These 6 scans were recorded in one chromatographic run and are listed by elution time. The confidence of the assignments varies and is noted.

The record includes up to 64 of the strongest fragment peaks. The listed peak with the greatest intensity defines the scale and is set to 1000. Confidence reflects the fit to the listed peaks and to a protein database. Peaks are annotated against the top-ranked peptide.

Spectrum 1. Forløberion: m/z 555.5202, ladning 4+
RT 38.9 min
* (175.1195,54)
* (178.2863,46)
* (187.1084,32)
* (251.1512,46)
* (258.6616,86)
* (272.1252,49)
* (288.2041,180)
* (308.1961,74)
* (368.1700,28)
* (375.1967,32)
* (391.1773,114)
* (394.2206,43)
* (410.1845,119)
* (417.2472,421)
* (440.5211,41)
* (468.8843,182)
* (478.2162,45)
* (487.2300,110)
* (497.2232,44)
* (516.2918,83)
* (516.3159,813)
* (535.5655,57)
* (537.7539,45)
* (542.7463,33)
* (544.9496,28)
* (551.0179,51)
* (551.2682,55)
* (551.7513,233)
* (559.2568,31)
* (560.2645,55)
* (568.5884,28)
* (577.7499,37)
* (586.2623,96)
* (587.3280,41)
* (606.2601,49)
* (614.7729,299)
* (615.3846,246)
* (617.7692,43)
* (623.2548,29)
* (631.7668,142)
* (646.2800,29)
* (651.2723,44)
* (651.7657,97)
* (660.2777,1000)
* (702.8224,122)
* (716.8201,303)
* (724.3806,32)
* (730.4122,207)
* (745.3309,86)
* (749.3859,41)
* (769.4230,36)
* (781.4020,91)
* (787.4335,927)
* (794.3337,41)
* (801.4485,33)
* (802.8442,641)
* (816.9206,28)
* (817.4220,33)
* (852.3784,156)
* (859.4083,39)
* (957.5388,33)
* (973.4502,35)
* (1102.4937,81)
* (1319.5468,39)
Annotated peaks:
175.1195 → y1
288.2041 → y2
417.2472 → y3
516.3159 → y4
258.6616 → y4(2+)
615.3846 → y5
308.1961 → y5(2+)
730.4122 → y6
787.4335 → y7
394.2206 → y7(2+)
957.5388 → y9
251.1512 → b2
859.4083 → b7
973.4502 → b8
487.2300 → b8(2+)
1102.4937 → b9
551.7513 → b9(2+)
368.1700 → b9(3+)
631.7668 → b10(2+)
1319.5468 → b11
660.2777 → b11(2+)
440.5211 → b11(3+)
716.8201 → b12(2+)
478.2162 → b12(3+)
745.3309 → b13(2+)
497.2232 → b13(3+)
802.8442 → b14(2+)
535.5655 → b14(3+)
852.3784 → b15(2+)
568.5884 → b15(3+)
769.4230 → y7-H2O
542.7463 → b9-H2O(2+)
623.2548 → b10-NH3(2+)
651.2723 → b11-H2O(2+)
651.7657 → b11-NH3(2+)
794.3337 → b14-NH3(2+)
551.0179 → p-H2O(4+)
551.2682 → p-NH3(4+)
272.1252 → int(GDV)
Leading candidate: LHVHDE(me)NNEC(cam)GIGDVVEIR (about even, 60%); LHVHD(me)ENNEC(cam)GIGDVVEIR (less likely, 25%); something unlisted (less likely, 15%)

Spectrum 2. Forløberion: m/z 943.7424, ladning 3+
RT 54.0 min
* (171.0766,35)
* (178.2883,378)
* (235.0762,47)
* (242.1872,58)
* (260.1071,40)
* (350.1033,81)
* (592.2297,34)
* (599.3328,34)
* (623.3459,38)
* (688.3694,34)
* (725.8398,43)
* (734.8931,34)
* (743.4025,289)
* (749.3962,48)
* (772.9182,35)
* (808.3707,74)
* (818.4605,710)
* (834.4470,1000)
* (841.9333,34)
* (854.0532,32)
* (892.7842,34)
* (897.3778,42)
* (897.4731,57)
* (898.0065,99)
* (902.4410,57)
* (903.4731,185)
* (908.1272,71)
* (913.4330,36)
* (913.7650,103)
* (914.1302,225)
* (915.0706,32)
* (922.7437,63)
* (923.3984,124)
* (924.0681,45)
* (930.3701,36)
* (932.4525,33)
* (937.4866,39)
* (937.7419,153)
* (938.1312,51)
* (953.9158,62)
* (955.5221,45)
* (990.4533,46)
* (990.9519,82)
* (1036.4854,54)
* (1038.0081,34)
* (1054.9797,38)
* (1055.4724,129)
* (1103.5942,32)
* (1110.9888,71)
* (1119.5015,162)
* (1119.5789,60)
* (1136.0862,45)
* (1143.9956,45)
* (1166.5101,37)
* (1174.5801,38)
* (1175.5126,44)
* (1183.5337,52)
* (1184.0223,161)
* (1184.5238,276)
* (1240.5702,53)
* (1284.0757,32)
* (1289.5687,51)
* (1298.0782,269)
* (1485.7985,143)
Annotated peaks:
808.3707 → y7
923.3984 → y8
1036.4854 → y9
725.8398 → y12(2+)
990.9519 → y16(2+)
1055.4724 → y17(2+)
1119.5015 → y18(2+)
1184.0223 → y19(2+)
1240.5702 → y20(2+)
1298.0782 → y21(2+)
235.0762 → b2
350.1033 → b3
592.2297 → b5
897.3778 → b14(2+)
953.9158 → b15(2+)
1110.9888 → y18-NH3(2+)
1175.5126 → y19-NH3(2+)
1289.5687 → y21-NH3(2+)
171.0766 → b2-CH4SO
937.7419 → p-H2O(3+)
1184.5238 → y19(2+) M+1
Leading candidate: SM(ox)DLEQEC(cam)EQLREELN(deam)ETNSETK (highly likely, 85%); something unlisted (less likely, 15%)
Precursor mass error: +3.2 ppm
Intensity explained: 31%
Bonds covered: 10 of 22

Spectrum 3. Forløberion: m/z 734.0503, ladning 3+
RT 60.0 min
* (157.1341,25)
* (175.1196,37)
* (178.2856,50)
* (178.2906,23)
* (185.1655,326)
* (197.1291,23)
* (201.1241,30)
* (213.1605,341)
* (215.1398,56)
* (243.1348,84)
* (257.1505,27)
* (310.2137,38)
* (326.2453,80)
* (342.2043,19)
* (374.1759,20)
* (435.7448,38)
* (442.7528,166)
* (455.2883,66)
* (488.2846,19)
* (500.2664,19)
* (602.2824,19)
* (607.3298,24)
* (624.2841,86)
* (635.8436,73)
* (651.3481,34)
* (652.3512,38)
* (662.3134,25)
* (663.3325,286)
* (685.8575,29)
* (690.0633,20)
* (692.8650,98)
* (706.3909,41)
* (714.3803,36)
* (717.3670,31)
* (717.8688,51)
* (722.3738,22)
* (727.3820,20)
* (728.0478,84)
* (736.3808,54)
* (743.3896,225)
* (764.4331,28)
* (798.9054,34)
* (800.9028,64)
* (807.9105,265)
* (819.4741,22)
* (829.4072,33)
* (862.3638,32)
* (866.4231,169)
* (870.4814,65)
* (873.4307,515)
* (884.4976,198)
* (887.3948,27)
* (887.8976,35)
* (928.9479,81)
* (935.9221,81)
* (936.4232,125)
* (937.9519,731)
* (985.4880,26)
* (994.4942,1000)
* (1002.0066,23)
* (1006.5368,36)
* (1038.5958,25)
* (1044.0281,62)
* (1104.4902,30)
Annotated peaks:
175.1196 → y1
884.4976 → y7
442.7528 → y7(2+)
500.2664 → y8(2+)
607.3298 → y10(2+)
635.8436 → y11(2+)
692.8650 → y12(2+)
743.3896 → y13(2+)
807.9105 → y14(2+)
873.4307 → y15(2+)
937.9519 → y16(2+)
994.4942 → y17(2+)
663.3325 → y17(3+)
1044.0281 → y18(2+)
213.1605 → b2
326.2453 → b3
455.2883 → b4
798.9054 → y14-H2O(2+)
928.9479 → y16-H2O(2+)
985.4880 → y17-H2O(2+)
185.1655 → a2
728.0478 → p-H2O(3+)
197.1291 → int(TI-H2O)
215.1398 → int(TI)
243.1348 → int(IE)
342.2043 → int(VIE)
374.1759 → int(IEM)
Leading candidate: LVIEMETNGTIDPE(me)EAIRR (less likely, 35%); LVIEMETNGTIDPEE(me)AIRR (less likely, 35%); LVIEMETNGTIDPEEAIR(me)R (less likely, 20%); something unlisted (less likely, 10%)

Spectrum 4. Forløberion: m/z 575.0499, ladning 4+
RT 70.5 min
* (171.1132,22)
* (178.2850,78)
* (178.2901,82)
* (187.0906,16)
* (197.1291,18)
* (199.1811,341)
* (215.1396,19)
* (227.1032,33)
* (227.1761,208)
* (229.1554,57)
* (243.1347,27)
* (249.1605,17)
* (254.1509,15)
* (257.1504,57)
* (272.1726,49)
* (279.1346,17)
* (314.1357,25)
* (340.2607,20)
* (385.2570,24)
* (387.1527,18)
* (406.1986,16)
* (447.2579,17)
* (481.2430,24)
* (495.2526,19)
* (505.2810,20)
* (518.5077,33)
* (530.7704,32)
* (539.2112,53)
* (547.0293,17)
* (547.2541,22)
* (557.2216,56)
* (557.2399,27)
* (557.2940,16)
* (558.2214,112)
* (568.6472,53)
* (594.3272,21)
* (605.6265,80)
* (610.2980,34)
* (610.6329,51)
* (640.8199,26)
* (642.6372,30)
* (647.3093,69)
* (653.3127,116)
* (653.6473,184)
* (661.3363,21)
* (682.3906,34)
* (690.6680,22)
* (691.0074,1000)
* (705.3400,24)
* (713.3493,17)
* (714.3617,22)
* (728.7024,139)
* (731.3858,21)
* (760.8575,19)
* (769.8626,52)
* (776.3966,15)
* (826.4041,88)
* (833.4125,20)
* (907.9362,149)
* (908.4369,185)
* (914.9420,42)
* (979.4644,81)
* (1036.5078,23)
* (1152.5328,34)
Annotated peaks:
481.2430 → y3
594.3272 → y4
731.3858 → y5
1152.5328 → y8
640.8199 → y9(2+)
705.3400 → y10(2+)
769.8626 → y11(2+)
826.4041 → y12(2+)
907.9362 → y13(2+)
605.6265 → y13(3+)
979.4644 → y14(2+)
653.3127 → y14(3+)
691.0074 → y15(3+)
518.5077 → y15(4+)
728.7024 → y16(3+)
227.1761 → b2
340.2607 → b3
714.3617 → y5-NH3
760.8575 → y11-H2O(2+)
199.1811 → a2
215.1396 → int(LE-CO)
229.1554 → int(LE(me)-CO)
243.1347 → int(LE)
257.1504 → int(LE(me))
406.1986 → int(YLE)
653.6473 → y14(3+) M+1
908.4369 → y13(2+) M+1
Leading candidate: LLLE(me)YLEEKYEEHLYE(me)R (more likely than not, 80%); something unlisted (less likely, 20%)

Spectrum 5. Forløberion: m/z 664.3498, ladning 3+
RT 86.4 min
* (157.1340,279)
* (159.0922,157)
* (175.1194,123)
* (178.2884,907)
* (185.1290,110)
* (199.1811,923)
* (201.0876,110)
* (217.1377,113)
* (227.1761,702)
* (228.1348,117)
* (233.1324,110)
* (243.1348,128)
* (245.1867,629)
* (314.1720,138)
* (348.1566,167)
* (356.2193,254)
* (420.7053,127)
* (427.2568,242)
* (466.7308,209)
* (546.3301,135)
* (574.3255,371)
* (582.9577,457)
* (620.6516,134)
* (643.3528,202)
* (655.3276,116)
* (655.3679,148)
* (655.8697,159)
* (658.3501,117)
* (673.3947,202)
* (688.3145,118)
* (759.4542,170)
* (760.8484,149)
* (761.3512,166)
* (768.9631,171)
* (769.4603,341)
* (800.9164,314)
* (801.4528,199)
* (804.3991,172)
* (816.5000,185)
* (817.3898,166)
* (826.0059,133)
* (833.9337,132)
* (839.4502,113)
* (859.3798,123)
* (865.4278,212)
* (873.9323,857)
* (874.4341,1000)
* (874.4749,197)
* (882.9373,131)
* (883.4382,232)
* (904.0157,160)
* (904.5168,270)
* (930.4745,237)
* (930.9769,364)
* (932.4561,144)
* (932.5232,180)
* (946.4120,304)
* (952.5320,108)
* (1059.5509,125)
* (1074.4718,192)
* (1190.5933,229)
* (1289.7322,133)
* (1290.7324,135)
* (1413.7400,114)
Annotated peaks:
245.1867 → y2
804.3991 → y6
1190.5933 → y10
882.9373 → y15(2+)
227.1761 → b2
356.2193 → b3
427.2568 → b4
574.3255 → b5
673.3947 → b6
801.4528 → b7
1059.5509 → b10
1413.7400 → b13
873.9323 → b15(2+)
930.4745 → b16(2+)
199.1811 → a2
546.3301 → a5
658.3501 → p-H2O(3+)
201.0876 → int(EA)
228.1348 → int(VQ)
243.1348 → int(LE)
314.1720 → int(LEA)
348.1566 → int(EAF)
159.0922 → W immonium
874.4341 → b15(2+) M+1
883.4382 → y15(2+) M+1
930.9769 → b16(2+) M+1
Leading candidate: LLEAFVQSGNKPEWM(ox)IL (highly likely, 90%); LLEAFVQSGNKPEW(ox)MIL (less likely, 5%)
Precursor mass error: +2.1 ppm
Intensity explained: 52%
Bonds covered: 11 of 16

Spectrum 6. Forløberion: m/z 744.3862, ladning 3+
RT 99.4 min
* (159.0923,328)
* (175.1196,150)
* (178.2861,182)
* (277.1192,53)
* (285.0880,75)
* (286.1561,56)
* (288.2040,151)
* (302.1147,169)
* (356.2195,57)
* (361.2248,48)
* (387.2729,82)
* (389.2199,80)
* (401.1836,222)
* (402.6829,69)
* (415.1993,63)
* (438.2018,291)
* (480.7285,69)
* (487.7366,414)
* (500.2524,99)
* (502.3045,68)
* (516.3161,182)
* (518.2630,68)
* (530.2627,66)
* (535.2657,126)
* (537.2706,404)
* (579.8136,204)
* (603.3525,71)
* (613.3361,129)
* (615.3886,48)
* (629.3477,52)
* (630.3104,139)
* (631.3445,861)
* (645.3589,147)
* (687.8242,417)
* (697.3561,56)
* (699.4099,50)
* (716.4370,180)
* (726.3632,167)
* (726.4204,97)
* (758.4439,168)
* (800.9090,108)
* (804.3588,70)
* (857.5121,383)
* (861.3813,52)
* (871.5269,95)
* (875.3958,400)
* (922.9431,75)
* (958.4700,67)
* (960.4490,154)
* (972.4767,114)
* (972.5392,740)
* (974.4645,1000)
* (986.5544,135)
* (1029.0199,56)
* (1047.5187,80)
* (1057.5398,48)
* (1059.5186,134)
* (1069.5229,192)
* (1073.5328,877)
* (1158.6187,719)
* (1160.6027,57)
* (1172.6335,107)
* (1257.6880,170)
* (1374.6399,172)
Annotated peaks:
175.1196 → y1
288.2040 → y2
387.2729 → y3
516.3161 → y4
631.3445 → y5
857.5121 → y7
972.5392 → y8
1158.6187 → y9
579.8136 → y9(2+)
1257.6880 → y10
629.3477 → y10(2+)
804.3588 → b6
402.6829 → b6(2+)
875.3958 → b7
438.2018 → b7(2+)
974.4645 → b8
487.7366 → b8(2+)
1073.5328 → b9
537.2706 → b9(2+)
630.3104 → b10(2+)
1374.6399 → b11
687.8242 → b11(2+)
800.9090 → b13(2+)
922.9431 → b15(2+)
972.4767 → b16(2+)
1029.0199 → b17(2+)
613.3361 → y5-H2O
726.4204 → y6-H2O
286.1561 → int(VW)
302.1147 → int(WD)
401.1836 → int(VWD)
415.1993 → int(WDI)
500.2524 → int(VVWD)
159.0923 → W immonium
Leading candidate: M(ox)VE(me)REEAVVWDILDEVIR (less likely, 25%); M(ox)VERE(me)EAVVWDILDEVIR (less likely, 25%); M(ox)VEREE(me)AVVWDILDEVIR (less likely, 25%); M(ox)VER(me)EEAVVWDILDEVIR (less likely, 15%)

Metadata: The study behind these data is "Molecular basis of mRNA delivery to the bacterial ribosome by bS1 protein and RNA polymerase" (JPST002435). Source species: Escherichia coli. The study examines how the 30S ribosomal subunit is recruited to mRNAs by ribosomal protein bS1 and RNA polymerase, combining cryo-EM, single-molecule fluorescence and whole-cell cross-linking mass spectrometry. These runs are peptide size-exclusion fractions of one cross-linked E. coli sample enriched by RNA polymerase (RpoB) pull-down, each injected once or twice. enzyme=trypsin. The spectra come from Orbitrap Fusion Lumos, and fragmentation was by HCD.